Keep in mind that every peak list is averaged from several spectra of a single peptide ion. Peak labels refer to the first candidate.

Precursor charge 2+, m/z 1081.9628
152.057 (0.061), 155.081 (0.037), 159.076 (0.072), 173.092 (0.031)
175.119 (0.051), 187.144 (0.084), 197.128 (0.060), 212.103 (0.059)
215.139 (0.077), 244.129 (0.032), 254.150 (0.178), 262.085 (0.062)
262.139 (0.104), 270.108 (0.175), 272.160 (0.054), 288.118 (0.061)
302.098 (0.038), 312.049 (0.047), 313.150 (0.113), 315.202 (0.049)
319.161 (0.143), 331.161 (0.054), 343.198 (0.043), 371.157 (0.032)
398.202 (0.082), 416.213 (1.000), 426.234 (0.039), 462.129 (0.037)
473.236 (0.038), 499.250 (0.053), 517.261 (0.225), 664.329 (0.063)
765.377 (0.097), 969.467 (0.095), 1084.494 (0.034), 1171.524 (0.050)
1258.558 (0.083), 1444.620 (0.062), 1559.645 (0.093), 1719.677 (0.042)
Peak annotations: 262.139 is y2 +DK, 319.161 is y3 +G, 416.213 is y4 +P, 517.261 is y5 +T, 664.329 is y6 +F, 765.377 is y7 +T, 969.467 is y9 +GF, 1084.494 is y10 +D, 1171.524 is y11 +S, 1258.558 is y12 +S, 1444.620 is y14 +GE, 1559.645 is y15 +N[+0.9840], 1719.677 is y16 +C[+57.0215], 215.139 is b2 +IT, 272.160 is b3 +G, 343.198 is b4 +A, 244.129 is y2-H2O, 398.202 is y4-H2O, 499.250 is y5-H2O, 197.128 is b2-H2O, 254.150 is b3-H2O, 426.234 is b5-H2O, 187.144 is a2, 315.202 is a4, 155.081 is internal PG, 159.076 is internal TG, 173.092 is internal AT, 262.085 is internal TC[+57.0215], 270.108 is internal PGD, 302.098 is internal N[+0.9840]GE, 331.161 is internal TGAT, 371.157 is internal TPGD, 462.129 is internal C[+57.0215]N[+0.9840]GE
Interpretation: ITGATC[+57.0215]N[+0.9840]GESSDGFTFTPGDK (confidence 0.99)
Elemental formula: C90H135N23O37S
Calculated monoisotopic mass: 2161.9110 Da
Intensity explained: 89%
Residues whose order the peaks leave open: I1-T2, G8-E9, G13-F14, D20-K21

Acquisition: The sample material stems from Escherichia coli. Fragmentation = HCD.